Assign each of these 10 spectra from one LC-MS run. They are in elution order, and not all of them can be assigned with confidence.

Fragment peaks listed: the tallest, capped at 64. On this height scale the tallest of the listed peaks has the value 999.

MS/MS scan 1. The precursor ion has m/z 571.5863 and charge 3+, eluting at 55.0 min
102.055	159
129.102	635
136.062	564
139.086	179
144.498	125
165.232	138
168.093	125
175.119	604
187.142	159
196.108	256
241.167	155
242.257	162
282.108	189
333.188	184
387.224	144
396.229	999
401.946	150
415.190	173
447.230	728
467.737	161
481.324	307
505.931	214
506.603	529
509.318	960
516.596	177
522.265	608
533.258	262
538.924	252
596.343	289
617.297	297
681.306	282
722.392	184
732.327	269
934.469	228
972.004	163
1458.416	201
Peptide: VRGPVSGS(ph)PDSM(ox)NASR
Match confidence: 85%
Formula: C64H110N23O28PS
From protein: Inhibitor of nuclear factor kappa-B kinase subunit beta (IKBKB, O14920)
Protein's organism: Homo sapiens
Order taken from the database: V1-V5, S6-M12, A14-S15
Fragment annotation: 175.12 (y1) | 333.19 (y3) | 447.23 (y4) | 467.74 (b10-H3PO4 2+) | 481.32 (a5) | 509.32 (b5) | 538.92 (precursor-H3PO4 3+) | 617.30 (y6-CH4SO) | 722.39 (b8-H3PO4) | 732.33 (y7-CH4SO) | 934.47 (b10-H3PO4)

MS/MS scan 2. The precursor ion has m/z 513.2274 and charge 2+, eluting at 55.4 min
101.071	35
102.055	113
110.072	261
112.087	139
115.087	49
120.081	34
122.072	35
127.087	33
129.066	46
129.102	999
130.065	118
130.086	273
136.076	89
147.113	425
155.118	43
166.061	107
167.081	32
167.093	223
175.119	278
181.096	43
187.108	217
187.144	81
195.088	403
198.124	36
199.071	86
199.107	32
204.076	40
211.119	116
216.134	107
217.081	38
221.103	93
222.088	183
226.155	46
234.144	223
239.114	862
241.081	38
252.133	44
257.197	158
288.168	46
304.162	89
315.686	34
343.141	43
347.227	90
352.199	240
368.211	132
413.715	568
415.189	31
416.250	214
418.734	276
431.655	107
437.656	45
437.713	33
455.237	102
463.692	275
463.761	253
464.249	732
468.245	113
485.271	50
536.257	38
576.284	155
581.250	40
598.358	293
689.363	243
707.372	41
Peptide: THLC(cam)S(ph)LSK
Match confidence: 99%
Formula: C39H69N12O16PS
From protein: Lck-interacting transmembrane adapter 1 (LIME1, Q9H400)
Protein's organism: Homo sapiens
Order taken from the database: T1-H2, C4-S5
Fragment annotation: 110.07 (imm. H) | 129.10 (y1-H2O) | 130.09 (y1-NH3) | 147.11 (y1) | 211.12 (a2) | 216.13 (y2-H2O) | 221.10 (b2-H2O) | 234.14 (y2) | 239.11 (b2) | 347.23 (y3) | 352.20 (b3) | 413.72 (y7-H3PO4 2+) | 416.25 (y4-H3PO4) | 576.28 (y5-H3PO4) | 581.25 (b5-H3PO4) | 689.36 (y6-H3PO4)

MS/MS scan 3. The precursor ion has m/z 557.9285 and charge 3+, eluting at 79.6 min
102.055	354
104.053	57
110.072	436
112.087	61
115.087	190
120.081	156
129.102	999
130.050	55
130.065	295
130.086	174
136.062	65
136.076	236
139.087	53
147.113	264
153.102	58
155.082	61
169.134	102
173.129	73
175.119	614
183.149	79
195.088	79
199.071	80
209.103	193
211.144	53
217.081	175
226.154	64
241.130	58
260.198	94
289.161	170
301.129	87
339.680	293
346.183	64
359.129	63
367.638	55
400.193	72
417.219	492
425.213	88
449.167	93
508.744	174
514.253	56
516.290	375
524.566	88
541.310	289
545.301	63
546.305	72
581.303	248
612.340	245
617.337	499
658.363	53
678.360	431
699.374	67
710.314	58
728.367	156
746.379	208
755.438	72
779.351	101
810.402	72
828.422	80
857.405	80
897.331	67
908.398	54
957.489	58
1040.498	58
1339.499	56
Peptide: TRLS(ph)TASEETVQNR
Match confidence: 70%
Runners-up: TRLST(ph)ASEETVQNR, probability 20%
Too few site-determining ions to place the modification firmly.
From protein: WD repeat-containing protein 62 (WDR62, O43379)
Protein's organism: Homo sapiens
Fragment annotation, taking the likeliest candidate: 102.06 (imm. E) | 112.09 (imm. R-NH3) | 175.12 (y1) | 241.13 (b2-NH3) | 289.16 (y2) | 400.19 (y3-NH3) | 417.22 (y3) | 516.29 (y4) | 541.31 (b5-H3PO4) | 612.34 (b6-H3PO4) | 617.34 (y5) | 699.37 (b7-H3PO4) | 710.31 (b6) | 728.37 (y6-H2O) | 746.38 (y6) | 779.35 (b7-H2O) | 828.42 (b8-H3PO4) | 857.41 (y7-H2O) | 908.40 (b8-H2O)

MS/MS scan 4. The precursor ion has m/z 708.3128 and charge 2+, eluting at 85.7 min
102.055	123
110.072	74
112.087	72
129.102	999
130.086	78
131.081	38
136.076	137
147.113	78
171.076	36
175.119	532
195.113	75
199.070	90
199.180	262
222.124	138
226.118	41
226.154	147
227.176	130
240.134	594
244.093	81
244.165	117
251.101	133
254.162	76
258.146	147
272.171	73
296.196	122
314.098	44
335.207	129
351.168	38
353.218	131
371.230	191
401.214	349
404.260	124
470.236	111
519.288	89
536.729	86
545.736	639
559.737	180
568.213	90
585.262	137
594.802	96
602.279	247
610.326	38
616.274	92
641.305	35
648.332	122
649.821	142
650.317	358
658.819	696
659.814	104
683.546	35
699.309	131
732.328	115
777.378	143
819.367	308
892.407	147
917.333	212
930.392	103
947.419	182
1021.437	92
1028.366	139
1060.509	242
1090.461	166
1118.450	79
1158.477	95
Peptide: EKLQSFDS(ph)PER
Match confidence: 99%
Formula: C57H91N16O24P
From protein: RNA-binding protein 6 (RBM6, P78332)
Protein's organism: Homo sapiens
Order taken from the database: E1-K2, S5-D7, P9-E10
Fragment annotation: 102.06 (a1) | 112.09 (imm. R-NH3) | 175.12 (y1) | 240.13 (b2-H2O) | 258.15 (b2) | 353.22 (b3-H2O) | 371.23 (b3) | 401.21 (y3) | 470.24 (y4-H3PO4) | 568.21 (y4) | 585.26 (y5-H3PO4) | 594.80 (y10-H3PO4 2+) | 699.31 (precursor-H2O 2+) | 732.33 (y6-H3PO4) | 819.37 (y7-H3PO4) | 917.33 (y7) | 947.42 (y8-H3PO4) | 1028.37 (y8-NH3) | 1060.51 (y9-H3PO4) | 1158.48 (y9)

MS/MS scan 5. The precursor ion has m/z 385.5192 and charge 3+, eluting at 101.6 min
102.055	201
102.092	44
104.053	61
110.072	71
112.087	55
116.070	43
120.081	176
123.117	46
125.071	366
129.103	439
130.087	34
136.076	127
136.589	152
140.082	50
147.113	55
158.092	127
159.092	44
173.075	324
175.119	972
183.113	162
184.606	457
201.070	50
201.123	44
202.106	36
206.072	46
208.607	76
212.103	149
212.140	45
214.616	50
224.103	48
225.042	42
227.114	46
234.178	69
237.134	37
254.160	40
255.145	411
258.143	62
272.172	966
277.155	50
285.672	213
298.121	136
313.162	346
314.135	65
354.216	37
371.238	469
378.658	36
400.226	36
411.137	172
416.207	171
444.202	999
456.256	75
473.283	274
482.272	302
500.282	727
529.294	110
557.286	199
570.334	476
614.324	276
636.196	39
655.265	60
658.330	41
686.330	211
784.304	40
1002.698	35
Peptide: SRS(ph)MLEVPR
Match confidence: 90%
Runners-up: S(ph)RSMLEVPR, probability 10%
Too few site-determining ions to place the modification firmly.
Formula: C44H80N15O17PS
From protein: Pleckstrin homology domain-containing family A member 7 (PLEKHA7, Q6IQ23)
Protein's organism: Homo sapiens
Order taken from the database: S1-S3, M4-L5
Fragment annotation, taking the likeliest candidate: 102.06 (imm. E) | 104.05 (imm. M) | 112.09 (imm. R-NH3) | 136.59 (y2 2+) | 158.09 (y1-NH3) | 175.12 (y1) | 206.07 (b3 2+) | 227.11 (b2-NH3) | 254.16 (y2-H2O) | 255.15 (y2-NH3) | 272.17 (y2) | 313.16 (b3-H3PO4) | 354.22 (y3-NH3) | 371.24 (y3) | 411.14 (b3) | 444.20 (b4-H3PO4) | 482.27 (y4-H2O) | 500.28 (y4) | 557.29 (b5-H3PO4) | 655.27 (b5) | 686.33 (b6-H3PO4) | 784.30 (b6)

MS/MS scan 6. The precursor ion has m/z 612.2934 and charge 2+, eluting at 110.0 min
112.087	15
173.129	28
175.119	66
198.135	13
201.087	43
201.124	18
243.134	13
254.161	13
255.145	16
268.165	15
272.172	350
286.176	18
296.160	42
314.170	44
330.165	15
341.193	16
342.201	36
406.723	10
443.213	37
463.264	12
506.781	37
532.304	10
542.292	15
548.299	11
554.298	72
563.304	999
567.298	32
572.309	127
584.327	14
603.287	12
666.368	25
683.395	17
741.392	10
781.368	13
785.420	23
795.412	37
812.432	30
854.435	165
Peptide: (ac)-ASLEVSRS(ph)PR
Match confidence: 99%
Formula: C47H83N16O20P
From protein: Dolichol-phosphate mannosyltransferase subunit 1 (DPM1, O60762)
Protein's organism: Homo sapiens
Order taken from the database: A1-S2, S6-R7
Fragment annotation: 112.09 (imm. R-NH3) | 173.13 (internal SL-CO) | 175.12 (y1) | 201.09 (b2) | 201.12 (internal SL) | 243.13 (internal LE) | 254.16 (y2-H2O) | 255.15 (y2-NH3) | 272.17 (y2) | 286.18 (a3) | 296.16 (b3-H2O) | 314.17 (b3) | 330.17 (internal SLE) | 341.19 (y3-H3PO4) | 342.20 (y6-H3PO4 2+) | 406.72 (y7-H3PO4 2+) | 443.21 (b4) | 463.26 (y8-H3PO4 2+) | 506.78 (y9-H3PO4 2+) | 542.29 (b5) | 563.30 (precursor-H3PO4 2+) | 584.33 (y5-H3PO4) | 603.29 (precursor-H2O 2+) | 683.40 (y6-H3PO4) | 781.37 (y6) | 785.42 (b7) | 812.43 (y7-H3PO4) | 854.44 (b8-H3PO4)

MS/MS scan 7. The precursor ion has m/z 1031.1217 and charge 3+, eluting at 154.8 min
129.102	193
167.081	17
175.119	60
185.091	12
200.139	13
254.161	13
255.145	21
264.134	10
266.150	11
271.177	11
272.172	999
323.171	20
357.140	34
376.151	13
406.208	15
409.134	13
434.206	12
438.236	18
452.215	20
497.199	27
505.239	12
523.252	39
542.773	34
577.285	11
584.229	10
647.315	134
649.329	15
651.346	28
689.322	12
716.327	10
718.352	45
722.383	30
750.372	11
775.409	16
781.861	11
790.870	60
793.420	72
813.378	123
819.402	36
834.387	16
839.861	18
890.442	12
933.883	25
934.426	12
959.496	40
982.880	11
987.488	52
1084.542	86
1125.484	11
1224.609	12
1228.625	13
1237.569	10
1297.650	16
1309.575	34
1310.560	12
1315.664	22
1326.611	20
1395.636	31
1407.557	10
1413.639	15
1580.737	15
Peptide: AAKPGPAEAPS(ph)PTASPSGDAS(ph)PPATAPYDPR
Match confidence: 95%
Formula: C127H197N35O51P2
From protein: Zinc finger CCCH domain-containing protein 4 (ZC3H4, Q9UPT8)
Protein's organism: Homo sapiens
Order taken from the database: A1-K3, P4-E8, P10-A14, P16-S21, P27-D29
Fragment annotation: 167.08 (internal SP-H2O) | 175.12 (y1) | 185.09 (internal SP) | 200.14 (internal AK) | 254.16 (y2-H2O) | 255.15 (y2-NH3) | 266.15 (internal PPA) | 271.18 (b3) | 272.17 (y2) | 323.17 (internal PGPA) | 357.14 (internal PSGD) | 376.15 (internal PYD) | 438.24 (internal PPATA) | 452.22 (internal PGPAE) | 523.25 (internal PGPAEA) | 542.77 (y10 2+) | 577.29 (y11-H3PO4 2+) | 647.32 (y5) | 718.35 (y6) | 722.38 (b8) | 750.37 (b17-H3PO4 2+) | 775.41 (b9-H2O) | 790.87 (y16-H3PO4 2+) | 793.42 (b9) | 819.40 (y7) | 834.39 (y17-H3PO4 2+) | 839.86 (y16 2+) | 890.44 (y8) | 959.50 (b11-H3PO4) | 987.49 (y9) | 1084.54 (y10) | 1224.61 (y12-H3PO4) | 1228.63 (b14-H3PO4) | 1237.57 (b13-H2O) | 1309.58 (b14-NH3) | 1315.66 (b15-H3PO4) | 1326.61 (b14) | 1395.64 (b15-H2O) | 1413.64 (b15) | 1580.74 (y16-H3PO4)

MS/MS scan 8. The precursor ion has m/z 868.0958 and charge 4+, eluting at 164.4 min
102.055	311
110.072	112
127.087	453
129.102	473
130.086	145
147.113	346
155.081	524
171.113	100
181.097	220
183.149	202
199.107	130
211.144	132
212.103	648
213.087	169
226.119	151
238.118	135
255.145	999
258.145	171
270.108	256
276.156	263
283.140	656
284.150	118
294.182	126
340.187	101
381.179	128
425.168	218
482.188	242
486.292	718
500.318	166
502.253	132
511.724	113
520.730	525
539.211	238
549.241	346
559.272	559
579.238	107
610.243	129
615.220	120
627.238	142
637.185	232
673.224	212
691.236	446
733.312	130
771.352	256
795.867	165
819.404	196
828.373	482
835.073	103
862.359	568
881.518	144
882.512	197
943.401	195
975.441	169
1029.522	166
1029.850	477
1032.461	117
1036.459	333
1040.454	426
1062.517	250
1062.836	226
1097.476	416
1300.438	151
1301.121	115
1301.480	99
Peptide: GGGGDM(ox)AEPS(ph)EAGDAPPDDGPPGELGPDGPDGPEEK
Match confidence: 90%
Formula: C138H206N37O64PS
From protein: U1 small nuclear ribonucleoprotein 70 kDa (SNRNP70, P08621)
Protein's organism: Homo sapiens
Order taken from the database: G1-E8, P9-A15, P16-G20, P21-L25, P30-D31, P33-E34
Fragment annotation: 102.06 (imm. E) | 129.10 (y1-H2O) | 130.09 (y1-NH3) | 147.11 (y1) | 258.15 (y2-H2O) | 270.11 (internal DGP) | 276.16 (y2) | 381.18 (internal DAPP) | 425.17 (internal PPDD) | 482.19 (internal PPDDG) | 502.25 (y4) | 511.72 (y10-H2O 2+) | 520.73 (y10 2+) | 539.21 (internal PDGPDG) | 549.24 (y11 2+) | 559.27 (y5) | 579.24 (internal PPDDGP) | 627.24 (b8-CH4SO) | 637.19 (internal PS(ph)EAGD) | 673.22 (b8-H2O) | 691.24 (b8) | 771.35 (y7) | 795.87 (y16 2+) | 828.37 (y8) | 943.40 (y9) | 1036.46 (y21 2+) | 1040.45 (y10) | 1097.48 (y11)

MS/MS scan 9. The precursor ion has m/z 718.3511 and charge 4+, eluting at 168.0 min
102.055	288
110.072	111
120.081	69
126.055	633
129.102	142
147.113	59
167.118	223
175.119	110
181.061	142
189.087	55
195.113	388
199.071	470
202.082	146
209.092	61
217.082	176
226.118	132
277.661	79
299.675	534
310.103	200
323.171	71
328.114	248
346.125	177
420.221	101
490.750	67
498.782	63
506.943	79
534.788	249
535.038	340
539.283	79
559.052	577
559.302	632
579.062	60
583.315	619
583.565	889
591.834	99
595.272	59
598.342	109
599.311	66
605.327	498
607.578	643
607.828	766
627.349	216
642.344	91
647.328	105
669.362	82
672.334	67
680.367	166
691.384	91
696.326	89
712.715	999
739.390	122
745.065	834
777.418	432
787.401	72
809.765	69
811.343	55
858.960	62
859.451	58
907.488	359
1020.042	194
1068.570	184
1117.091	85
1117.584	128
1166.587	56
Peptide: (ac)-SSEPPPPPQPPTHQASVGLLDTPRS(ph)R
Match confidence: 50%
Runners-up: (ac)-SSEPPPPPQPPTHQASVGLLDT(ph)PRSR, probability 50%
Too few site-determining ions to place the modification firmly.
From protein: Calcium-regulated heat-stable protein 1 (CARHSP1, Q9Y2V2)
Protein's organism: Homo sapiens
Fragment annotation, taking the likeliest candidate: 102.06 (a1) | 110.07 (imm. H) | 175.12 (y1) | 189.09 (a2) | 199.07 (b2-H2O) | 217.08 (b2) | 299.68 (y5-H3PO4 2+) | 323.17 (internal PPQ) | 328.11 (b3-H2O) | 346.13 (b3) | 420.22 (internal PPPQ) | 498.78 (y9-H3PO4 2+) | 591.83 (y11-H3PO4 2+) | 595.27 (y4) | 598.34 (y5-H3PO4) | 627.35 (y12-H3PO4 2+) | 691.38 (y13-H3PO4 2+) | 696.33 (y5) | 811.34 (y6) | 858.96 (y16-H3PO4 2+) | 907.49 (y17-H3PO4 2+) | 1020.04 (y19-H3PO4 2+) | 1068.57 (y20-H3PO4 2+) | 1117.09 (y21-H3PO4 2+) | 1117.58 (y21-H3PO4 2+ M+1)

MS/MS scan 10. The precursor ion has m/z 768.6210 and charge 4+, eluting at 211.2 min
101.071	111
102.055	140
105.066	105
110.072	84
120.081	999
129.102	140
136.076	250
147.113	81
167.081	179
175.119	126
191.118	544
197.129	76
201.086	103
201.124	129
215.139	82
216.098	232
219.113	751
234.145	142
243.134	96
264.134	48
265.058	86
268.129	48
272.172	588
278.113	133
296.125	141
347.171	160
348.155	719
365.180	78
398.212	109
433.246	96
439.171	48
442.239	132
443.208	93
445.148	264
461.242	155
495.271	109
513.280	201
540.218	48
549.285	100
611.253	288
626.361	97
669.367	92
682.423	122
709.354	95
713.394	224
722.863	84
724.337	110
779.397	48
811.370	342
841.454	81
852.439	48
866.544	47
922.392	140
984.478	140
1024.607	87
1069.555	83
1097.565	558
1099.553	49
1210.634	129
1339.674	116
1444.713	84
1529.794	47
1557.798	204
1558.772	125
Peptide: FAELPEFRPEEVLPS(ph)PTLQSLATS(ph)PR
Match confidence: 80%
Runners-up: FAELPEFRPEEVLPSPT(ph)LQSLATS(ph)PR, probability 20%
Too few site-determining ions to place the modification firmly.
From protein: Protein capicua homolog (CIC, Q96RK0)
Protein's organism: Homo sapiens
Fragment annotation, taking the likeliest candidate: 101.07 (imm. Q) | 102.06 (imm. E) | 120.08 (imm. F) | 175.12 (y1) | 191.12 (a2) | 197.13 (internal TL-H2O) | 201.09 (internal AE) | 201.12 (internal SL) | 215.14 (internal TL) | 216.10 (internal QS) | 219.11 (b2) | 243.13 (internal EL) | 265.06 (internal PS(ph)) | 272.17 (y2) | 348.16 (b3) | 433.25 (a4) | 439.17 (y3) | 442.24 (y4-H3PO4) | 461.24 (b4) | 513.28 (y5-H3PO4) | 540.22 (y4) | 611.25 (y5) | 626.36 (y6-H3PO4) | 713.39 (y7-H3PO4) | 722.86 (b12 2+) | 724.34 (y6) | 779.40 (b13 2+) | 811.37 (y7) | 841.45 (y8-H3PO4) | 922.39 (y8-NH3) | 1069.56 (b9-H2O) | 1444.71 (b12) | 1529.79 (a13) | 1557.80 (b13)

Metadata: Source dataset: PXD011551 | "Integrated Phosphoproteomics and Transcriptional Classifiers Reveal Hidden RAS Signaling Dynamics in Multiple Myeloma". Sample organism: Homo sapiens. Digestion protease: trypsin. Instrument = Q Exactive Plus; fragmentation = HCD.